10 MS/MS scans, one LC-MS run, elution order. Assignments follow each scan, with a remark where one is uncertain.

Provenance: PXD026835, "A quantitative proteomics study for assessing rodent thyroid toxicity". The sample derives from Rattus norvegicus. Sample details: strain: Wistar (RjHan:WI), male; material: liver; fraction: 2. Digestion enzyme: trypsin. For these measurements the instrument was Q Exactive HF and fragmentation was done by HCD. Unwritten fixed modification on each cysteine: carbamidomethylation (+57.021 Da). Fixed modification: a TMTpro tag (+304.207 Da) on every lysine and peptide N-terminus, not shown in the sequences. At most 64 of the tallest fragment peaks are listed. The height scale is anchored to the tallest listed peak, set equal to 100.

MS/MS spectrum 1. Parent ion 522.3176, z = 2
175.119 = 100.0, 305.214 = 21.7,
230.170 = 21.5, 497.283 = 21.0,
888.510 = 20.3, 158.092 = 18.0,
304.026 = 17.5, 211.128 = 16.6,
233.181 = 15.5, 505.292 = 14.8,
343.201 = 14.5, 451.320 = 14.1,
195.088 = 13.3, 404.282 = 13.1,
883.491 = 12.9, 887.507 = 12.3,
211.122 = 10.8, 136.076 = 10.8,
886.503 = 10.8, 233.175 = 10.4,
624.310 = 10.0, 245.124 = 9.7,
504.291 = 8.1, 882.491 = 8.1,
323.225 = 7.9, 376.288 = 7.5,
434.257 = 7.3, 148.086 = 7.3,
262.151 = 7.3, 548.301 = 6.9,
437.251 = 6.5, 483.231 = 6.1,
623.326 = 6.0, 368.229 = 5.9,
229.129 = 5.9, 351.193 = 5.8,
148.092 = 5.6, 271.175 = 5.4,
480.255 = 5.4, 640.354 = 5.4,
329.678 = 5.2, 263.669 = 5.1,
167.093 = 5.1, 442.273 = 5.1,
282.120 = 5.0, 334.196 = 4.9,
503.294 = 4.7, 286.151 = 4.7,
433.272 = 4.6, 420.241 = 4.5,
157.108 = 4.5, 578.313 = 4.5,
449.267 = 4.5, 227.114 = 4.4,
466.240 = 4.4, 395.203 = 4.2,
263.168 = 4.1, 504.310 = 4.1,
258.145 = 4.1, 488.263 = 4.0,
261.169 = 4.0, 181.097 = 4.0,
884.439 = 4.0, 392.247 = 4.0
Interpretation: VHGSLAR
Assignment confidence: very likely
Fragment annotation: 175.119 = y1; 503.294 = y5; 640.354 = y6; 404.282 = b1; 343.201 = b4++; 157.108 = y1-H2O; 158.092 = y1-NH3; 229.129 = y2-NH3; 623.326 = y6-NH3; 334.196 = b4-H2O++; 376.288 = a1; 258.145 = internal GSL; 282.120 = internal HGS; 395.203 = internal HGSL; 305.214 = intact tag

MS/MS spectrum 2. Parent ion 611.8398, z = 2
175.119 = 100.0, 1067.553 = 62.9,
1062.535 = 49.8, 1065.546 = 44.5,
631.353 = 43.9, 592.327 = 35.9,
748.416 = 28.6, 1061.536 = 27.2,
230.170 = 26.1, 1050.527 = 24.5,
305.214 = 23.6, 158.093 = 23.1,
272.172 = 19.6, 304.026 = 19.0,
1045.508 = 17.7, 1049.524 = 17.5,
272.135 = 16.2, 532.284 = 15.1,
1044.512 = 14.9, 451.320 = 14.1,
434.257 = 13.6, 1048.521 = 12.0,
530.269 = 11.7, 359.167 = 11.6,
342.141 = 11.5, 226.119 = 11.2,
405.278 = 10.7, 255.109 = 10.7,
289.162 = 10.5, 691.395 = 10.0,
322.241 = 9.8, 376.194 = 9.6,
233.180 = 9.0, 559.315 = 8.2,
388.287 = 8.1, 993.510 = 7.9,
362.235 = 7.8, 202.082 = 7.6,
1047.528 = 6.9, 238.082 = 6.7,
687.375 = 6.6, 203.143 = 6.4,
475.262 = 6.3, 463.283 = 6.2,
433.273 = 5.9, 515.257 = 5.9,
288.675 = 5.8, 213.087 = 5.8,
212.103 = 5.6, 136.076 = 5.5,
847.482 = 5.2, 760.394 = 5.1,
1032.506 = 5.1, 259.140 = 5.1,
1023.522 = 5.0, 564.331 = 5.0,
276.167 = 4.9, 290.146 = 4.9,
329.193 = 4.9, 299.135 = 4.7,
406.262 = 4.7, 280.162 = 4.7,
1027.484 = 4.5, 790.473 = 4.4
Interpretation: GTEVGVSNR
Assignment confidence: near certain
Fragment annotation: 175.119 = y1; 289.162 = y2; 376.194 = y3; 475.262 = y4; 532.284 = y5; 631.353 = y6; 760.394 = y7; 362.235 = b1; 463.283 = b2; 592.327 = b3; 691.395 = b4; 748.416 = b5; 847.482 = b6; 158.093 = y1-NH3; 272.135 = y2-NH3; 359.167 = y3-NH3; 515.257 = y5-NH3; 564.331 = a3; 305.214 = intact tag

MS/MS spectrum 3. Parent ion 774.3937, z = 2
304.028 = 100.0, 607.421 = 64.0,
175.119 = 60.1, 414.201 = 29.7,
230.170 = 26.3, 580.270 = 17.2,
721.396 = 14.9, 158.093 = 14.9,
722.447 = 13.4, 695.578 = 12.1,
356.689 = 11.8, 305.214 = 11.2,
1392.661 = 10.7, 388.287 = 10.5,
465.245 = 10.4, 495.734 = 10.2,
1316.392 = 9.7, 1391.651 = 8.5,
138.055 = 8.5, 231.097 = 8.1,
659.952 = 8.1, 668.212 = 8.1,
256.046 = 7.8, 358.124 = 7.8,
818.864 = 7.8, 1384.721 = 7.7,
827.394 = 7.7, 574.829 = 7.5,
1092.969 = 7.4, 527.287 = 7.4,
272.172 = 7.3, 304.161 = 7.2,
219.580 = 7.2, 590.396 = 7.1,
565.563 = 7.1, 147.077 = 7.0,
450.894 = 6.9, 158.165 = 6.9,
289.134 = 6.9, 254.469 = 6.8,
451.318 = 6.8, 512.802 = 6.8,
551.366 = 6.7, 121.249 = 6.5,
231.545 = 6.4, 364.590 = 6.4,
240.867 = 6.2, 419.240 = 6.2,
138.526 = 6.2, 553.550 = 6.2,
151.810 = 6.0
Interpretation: CDMDDKR
Assignment confidence: near certain
Fragment annotation: 175.119 = y1; 607.421 = y2; 722.447 = y3; 419.240 = y4++; 465.245 = b1; 580.270 = b2; 158.093 = y1-NH3; 590.396 = y2-NH3; 305.214 = intact tag

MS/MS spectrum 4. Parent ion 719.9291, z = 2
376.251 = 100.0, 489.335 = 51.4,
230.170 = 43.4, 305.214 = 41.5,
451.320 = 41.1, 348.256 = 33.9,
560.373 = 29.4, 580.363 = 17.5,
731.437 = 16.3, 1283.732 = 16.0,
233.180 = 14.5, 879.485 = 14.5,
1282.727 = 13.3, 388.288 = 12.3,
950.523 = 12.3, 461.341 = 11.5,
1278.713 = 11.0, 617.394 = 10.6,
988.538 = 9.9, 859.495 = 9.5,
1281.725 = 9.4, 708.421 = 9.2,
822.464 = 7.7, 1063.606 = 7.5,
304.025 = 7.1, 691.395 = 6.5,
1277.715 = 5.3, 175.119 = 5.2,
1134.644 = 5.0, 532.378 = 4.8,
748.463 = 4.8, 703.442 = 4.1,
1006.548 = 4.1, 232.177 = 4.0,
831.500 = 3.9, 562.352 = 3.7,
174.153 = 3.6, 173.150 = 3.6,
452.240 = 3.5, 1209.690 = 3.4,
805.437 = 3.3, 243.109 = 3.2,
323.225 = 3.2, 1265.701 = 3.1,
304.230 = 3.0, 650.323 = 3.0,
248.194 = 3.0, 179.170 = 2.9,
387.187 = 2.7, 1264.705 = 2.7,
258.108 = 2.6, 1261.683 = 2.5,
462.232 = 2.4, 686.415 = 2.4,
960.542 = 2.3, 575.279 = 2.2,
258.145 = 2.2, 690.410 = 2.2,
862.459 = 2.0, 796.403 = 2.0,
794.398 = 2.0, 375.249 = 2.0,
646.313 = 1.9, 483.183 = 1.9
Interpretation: ALQEQGGK
Assignment confidence: toss-up
Fragment annotation: 451.320 = y1; 822.464 = y5; 950.523 = y6; 1063.606 = y7; 376.251 = b1; 489.335 = b2; 617.394 = b3; 988.538 = b7; 805.437 = y5-NH3; 348.256 = a1; 461.341 = a2; 960.542 = a7; 243.109 = internal QGG; 258.108 = internal QE; 305.214 = intact tag

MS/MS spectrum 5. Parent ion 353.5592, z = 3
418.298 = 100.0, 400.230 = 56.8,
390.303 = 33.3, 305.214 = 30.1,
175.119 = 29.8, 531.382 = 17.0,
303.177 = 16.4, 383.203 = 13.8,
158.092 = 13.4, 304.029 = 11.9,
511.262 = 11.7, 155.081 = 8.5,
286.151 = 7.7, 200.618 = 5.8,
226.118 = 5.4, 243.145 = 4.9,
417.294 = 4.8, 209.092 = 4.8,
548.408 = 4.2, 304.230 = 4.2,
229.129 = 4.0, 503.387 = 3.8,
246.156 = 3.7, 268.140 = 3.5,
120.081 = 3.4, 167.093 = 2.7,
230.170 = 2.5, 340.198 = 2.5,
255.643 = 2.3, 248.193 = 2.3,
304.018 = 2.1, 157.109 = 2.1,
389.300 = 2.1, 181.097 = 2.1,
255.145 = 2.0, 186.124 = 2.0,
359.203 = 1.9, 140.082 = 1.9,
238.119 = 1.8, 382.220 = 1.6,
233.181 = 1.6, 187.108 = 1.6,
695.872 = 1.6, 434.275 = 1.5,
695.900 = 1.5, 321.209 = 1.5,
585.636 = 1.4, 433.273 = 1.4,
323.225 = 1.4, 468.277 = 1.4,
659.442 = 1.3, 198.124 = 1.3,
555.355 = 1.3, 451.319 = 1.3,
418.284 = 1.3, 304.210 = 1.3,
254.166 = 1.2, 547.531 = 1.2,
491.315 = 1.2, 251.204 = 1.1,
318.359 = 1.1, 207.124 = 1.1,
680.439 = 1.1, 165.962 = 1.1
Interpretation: LLQPGAR
Assignment confidence: near certain
Fragment annotation: 175.119 = y1; 246.156 = y2; 303.177 = y3; 400.230 = y4; 200.618 = y4++; 418.298 = b1; 531.382 = b2; 659.442 = b3; 157.109 = y1-H2O; 158.092 = y1-NH3; 229.129 = y2-NH3; 286.151 = y3-NH3; 382.220 = y4-H2O; 383.203 = y4-NH3; 511.262 = y5-NH3; 390.303 = a1; 503.387 = a2; 155.081 = internal PG; 198.124 = internal QP-CO; 226.118 = internal QP; 305.214 = intact tag

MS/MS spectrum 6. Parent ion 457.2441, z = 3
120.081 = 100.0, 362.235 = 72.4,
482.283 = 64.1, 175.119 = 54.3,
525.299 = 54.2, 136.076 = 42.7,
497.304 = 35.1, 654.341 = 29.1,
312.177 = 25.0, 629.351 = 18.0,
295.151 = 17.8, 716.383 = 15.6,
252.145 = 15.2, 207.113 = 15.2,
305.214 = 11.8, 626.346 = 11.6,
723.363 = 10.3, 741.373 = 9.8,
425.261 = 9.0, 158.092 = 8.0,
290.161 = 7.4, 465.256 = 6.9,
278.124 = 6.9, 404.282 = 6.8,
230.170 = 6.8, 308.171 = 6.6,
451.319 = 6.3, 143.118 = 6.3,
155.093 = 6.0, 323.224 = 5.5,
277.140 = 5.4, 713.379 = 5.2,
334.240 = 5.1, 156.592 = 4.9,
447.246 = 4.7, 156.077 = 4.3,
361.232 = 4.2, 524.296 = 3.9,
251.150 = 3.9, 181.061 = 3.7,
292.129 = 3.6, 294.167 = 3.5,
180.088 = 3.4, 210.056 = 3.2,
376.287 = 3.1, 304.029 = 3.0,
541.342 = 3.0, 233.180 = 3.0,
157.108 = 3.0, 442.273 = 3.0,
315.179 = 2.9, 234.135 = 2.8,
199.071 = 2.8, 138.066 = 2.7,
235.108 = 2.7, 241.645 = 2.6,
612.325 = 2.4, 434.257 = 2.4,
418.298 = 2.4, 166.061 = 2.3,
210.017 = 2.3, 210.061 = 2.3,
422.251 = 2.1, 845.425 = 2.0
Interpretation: GYESFGIHR
Assignment confidence: near certain
Fragment annotation: 175.119 = y1; 312.177 = y2; 156.592 = y2++; 425.261 = y3; 482.283 = y4; 241.645 = y4++; 629.351 = y5; 315.179 = y5++; 716.383 = y6; 845.425 = y7; 362.235 = b1; 525.299 = b2; 654.341 = b3; 741.373 = b4; 157.108 = y1-H2O; 158.092 = y1-NH3; 294.167 = y2-H2O; 295.151 = y2-NH3; 465.256 = y4-NH3; 612.325 = y5-NH3; 723.363 = b4-H2O; 334.240 = a1; 497.304 = a2; 626.346 = a3; 713.379 = a4; 207.113 = internal SF-CO; 235.108 = internal SF; 251.150 = internal IH; 292.129 = internal SFG; 308.171 = internal GIH; 120.081 = imm F; 136.076 = imm Y; 305.214 = intact tag

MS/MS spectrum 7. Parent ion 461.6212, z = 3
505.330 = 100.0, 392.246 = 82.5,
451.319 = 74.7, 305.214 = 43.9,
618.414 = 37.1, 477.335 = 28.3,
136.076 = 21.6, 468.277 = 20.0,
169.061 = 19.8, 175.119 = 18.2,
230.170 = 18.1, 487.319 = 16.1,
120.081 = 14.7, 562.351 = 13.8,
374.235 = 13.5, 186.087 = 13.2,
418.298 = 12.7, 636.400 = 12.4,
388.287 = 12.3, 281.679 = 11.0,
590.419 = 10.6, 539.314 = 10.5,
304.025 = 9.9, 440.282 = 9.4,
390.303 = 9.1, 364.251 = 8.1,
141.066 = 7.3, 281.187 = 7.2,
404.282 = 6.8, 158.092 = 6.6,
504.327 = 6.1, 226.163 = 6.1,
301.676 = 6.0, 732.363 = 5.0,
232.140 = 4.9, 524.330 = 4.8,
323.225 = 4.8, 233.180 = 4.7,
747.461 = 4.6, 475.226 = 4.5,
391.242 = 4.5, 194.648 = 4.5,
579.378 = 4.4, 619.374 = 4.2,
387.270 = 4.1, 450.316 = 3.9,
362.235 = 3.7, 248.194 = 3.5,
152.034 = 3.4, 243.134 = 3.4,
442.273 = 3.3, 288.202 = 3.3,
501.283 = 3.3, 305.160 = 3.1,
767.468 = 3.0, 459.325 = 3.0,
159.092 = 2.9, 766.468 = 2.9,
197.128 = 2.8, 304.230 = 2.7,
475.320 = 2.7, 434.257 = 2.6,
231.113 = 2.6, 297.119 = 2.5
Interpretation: SLLEGQK
Assignment confidence: very likely
Fragment annotation: 451.319 = y1; 226.163 = y1++; 579.378 = y2; 636.400 = y3; 392.246 = b1; 505.330 = b2; 618.414 = b3; 747.461 = b4; 562.351 = y2-NH3; 281.679 = y2-NH3++; 619.374 = y3-NH3; 487.319 = b2-H2O; 364.251 = a1; 477.335 = a2; 590.419 = a3; 158.092 = internal GQ-CO; 186.087 = internal GQ; 243.134 = internal LE; 305.214 = intact tag

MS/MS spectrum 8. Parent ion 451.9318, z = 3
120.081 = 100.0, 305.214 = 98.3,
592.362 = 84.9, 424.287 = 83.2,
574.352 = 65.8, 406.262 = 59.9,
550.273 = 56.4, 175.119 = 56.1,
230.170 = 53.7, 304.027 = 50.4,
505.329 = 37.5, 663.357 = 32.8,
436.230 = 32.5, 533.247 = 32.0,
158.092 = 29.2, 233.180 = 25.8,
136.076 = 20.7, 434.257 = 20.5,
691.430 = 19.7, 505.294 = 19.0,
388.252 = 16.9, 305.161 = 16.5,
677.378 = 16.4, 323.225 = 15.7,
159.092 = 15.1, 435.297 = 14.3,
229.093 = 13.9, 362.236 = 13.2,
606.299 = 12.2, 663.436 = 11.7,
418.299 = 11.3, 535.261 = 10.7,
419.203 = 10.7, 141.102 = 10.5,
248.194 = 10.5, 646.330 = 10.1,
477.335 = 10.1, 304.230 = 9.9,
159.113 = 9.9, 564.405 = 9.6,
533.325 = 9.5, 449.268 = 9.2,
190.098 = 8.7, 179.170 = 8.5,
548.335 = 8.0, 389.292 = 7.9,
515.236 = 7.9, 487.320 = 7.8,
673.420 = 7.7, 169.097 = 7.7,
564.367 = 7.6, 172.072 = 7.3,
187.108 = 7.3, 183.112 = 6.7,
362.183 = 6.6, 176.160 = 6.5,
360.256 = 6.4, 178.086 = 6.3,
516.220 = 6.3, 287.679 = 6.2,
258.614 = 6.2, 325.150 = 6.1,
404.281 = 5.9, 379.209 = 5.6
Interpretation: TVSVLNGGFR
Assignment confidence: near certain
Fragment annotation: 175.119 = y1; 379.209 = y3; 436.230 = y4; 550.273 = y5; 663.357 = y6; 406.262 = b1; 505.329 = b2; 592.362 = b3; 691.430 = b4; 158.092 = y1-NH3; 305.161 = y2-NH3; 362.183 = y3-NH3; 419.203 = y4-NH3; 533.247 = y5-NH3; 646.330 = y6-NH3; 487.320 = b2-H2O; 574.352 = b3-H2O; 673.420 = b4-H2O; 477.335 = a2; 564.367 = a3; 663.436 = a4; 159.113 = internal VS-CO; 169.097 = internal VS-H2O; 172.072 = internal NG; 187.108 = internal VS; 229.093 = internal NGG; 120.081 = imm F; 305.214 = intact tag

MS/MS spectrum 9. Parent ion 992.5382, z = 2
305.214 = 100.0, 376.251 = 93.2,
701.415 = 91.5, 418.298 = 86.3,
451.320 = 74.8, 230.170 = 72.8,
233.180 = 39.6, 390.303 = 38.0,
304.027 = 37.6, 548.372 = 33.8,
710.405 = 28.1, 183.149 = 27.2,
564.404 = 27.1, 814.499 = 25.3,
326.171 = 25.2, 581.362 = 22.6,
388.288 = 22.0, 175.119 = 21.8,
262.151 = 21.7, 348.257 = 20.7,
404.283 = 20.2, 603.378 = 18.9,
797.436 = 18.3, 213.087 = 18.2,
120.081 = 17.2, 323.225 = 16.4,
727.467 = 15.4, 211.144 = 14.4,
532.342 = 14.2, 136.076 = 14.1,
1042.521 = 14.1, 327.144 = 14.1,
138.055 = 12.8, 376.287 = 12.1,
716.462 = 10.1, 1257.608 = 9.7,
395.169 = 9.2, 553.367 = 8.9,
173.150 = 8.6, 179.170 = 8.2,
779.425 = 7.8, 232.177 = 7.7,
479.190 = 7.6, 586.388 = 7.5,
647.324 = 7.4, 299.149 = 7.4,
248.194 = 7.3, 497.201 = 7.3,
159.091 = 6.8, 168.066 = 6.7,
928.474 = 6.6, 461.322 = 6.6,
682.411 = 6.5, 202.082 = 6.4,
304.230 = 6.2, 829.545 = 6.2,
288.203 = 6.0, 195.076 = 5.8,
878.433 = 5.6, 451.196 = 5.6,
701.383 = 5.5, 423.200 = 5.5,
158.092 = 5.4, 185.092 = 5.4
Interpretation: LYESMNSQYLK
Assignment confidence: near certain
Fragment annotation: 451.320 = y1; 564.404 = y2; 727.467 = y3; 418.298 = b1; 581.362 = b2; 710.405 = b3; 797.436 = b4; 928.474 = b5; 1042.521 = b6; 1257.608 = b8; 779.425 = b4-H2O; 390.303 = a1; 553.367 = a2; 682.411 = a3; 136.076 = imm Y; 305.214 = intact tag

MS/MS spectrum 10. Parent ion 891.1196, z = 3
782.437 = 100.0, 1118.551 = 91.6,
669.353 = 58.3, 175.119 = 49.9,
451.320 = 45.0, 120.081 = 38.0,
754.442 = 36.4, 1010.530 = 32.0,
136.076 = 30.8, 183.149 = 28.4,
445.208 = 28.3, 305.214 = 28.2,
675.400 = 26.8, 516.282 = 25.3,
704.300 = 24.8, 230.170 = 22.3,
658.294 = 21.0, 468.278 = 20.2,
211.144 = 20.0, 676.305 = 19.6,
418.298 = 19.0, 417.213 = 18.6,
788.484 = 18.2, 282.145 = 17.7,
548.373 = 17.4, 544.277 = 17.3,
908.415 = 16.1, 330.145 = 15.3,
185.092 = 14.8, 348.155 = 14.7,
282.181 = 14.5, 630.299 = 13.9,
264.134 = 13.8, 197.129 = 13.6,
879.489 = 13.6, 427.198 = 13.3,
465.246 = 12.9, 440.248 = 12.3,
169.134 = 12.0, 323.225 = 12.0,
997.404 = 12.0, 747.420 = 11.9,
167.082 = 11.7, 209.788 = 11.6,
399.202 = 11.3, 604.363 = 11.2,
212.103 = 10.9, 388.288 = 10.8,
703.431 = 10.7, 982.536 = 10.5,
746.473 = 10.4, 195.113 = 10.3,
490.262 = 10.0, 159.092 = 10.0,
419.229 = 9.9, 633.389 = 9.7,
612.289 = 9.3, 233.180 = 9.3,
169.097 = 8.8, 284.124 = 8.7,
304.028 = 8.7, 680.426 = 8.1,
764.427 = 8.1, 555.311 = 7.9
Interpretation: YSGGLPMPPSYVPIAMSELSDR
Assignment confidence: very likely
Fragment annotation: 175.119 = y1; 490.262 = y4; 908.415 = y8; 1118.551 = y10; 468.278 = b1; 555.311 = b2; 669.353 = b4; 782.437 = b5; 879.489 = b6; 1010.530 = b7; 764.427 = b5-H2O; 754.442 = a5; 982.536 = a7; 264.134 = internal PPS-H2O; 282.145 = internal PPS; 282.181 = internal PIA; 330.145 = internal PSY-H2O; 348.155 = internal PSY; 445.208 = internal PPSY; 544.277 = internal PPSYV; 136.076 = imm Y; 305.214 = intact tag